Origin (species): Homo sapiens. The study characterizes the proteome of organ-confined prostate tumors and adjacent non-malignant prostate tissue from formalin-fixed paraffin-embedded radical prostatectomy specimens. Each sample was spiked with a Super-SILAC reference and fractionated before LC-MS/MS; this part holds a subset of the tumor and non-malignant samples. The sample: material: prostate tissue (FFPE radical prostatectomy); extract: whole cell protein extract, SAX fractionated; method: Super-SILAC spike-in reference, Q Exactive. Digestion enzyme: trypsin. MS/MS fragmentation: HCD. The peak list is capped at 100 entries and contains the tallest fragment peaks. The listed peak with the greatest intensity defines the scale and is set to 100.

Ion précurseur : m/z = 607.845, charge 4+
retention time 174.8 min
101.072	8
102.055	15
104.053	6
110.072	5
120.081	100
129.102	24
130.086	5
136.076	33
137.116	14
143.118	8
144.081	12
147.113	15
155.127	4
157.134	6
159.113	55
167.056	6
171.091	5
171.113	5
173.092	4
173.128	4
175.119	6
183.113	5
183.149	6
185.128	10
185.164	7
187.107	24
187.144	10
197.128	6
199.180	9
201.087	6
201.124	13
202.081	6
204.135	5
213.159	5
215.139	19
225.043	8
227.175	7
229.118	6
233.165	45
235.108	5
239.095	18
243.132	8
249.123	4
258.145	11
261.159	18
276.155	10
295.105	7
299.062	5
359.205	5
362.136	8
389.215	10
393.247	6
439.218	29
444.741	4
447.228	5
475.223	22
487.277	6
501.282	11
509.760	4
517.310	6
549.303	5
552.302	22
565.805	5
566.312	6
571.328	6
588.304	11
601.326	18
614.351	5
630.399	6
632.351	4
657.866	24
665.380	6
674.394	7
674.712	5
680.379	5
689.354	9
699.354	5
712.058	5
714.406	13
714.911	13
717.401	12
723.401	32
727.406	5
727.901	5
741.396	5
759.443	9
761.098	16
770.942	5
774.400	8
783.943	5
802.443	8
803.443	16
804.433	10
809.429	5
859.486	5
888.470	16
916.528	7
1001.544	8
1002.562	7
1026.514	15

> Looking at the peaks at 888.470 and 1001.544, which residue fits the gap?
Gap of 113.074 observed, consistent with residue mass 113.084 for leucine or isoleucine (L/I).

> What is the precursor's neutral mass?
Computed: 2427.351 Da. Method: (m/z − 1.00728) × 4.

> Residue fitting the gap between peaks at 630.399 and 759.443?
The interval measures 129.044 and matches glutamine (Q) with deamidation, residue mass 129.043.

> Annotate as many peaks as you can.
y1 +K 147.11, y2 +G 204.14, y4 +GQ 389.22, y5 +K 517.31, y6 +L 630.40, y7 +Q(deam) 759.44, y10 2+ +ELE 565.81, y11 2+ +A 601.33, y12 2+ +L 657.87, y18 3+ 680.38, y19 3+ +E 723.40, y20 3+ +L 761.10, b2 +FL 261.16, b7 888.47, b7 2+ 444.74, b8 +I 1001.54, b8 2+ 501.28, b10 2+ +LL 614.35, b12 2+ +AE 714.41, b13 2+ +L 770.94, y1-H2O 129.10, y1-NH3 130.09, y2-NH3 187.11, b9-NH3 2+ 549.30, a2 233.17, imm(Q) 101.07, imm(E) 102.06, imm(F) 120.08, y10 2+ M+1 566.31, b12 2+ M+1 714.91

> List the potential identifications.
FLEQQNKILLAELEQ(deam)LKGQGK
Match confidence: 99%
Lower-ranked matches: none

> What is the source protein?
Vimentin (VIM, P08670), residues 123 to 143.

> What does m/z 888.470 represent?
The signal at m/z 888.470 is annotated b7: the first 7 residues (FLEQQNK), charge 1+.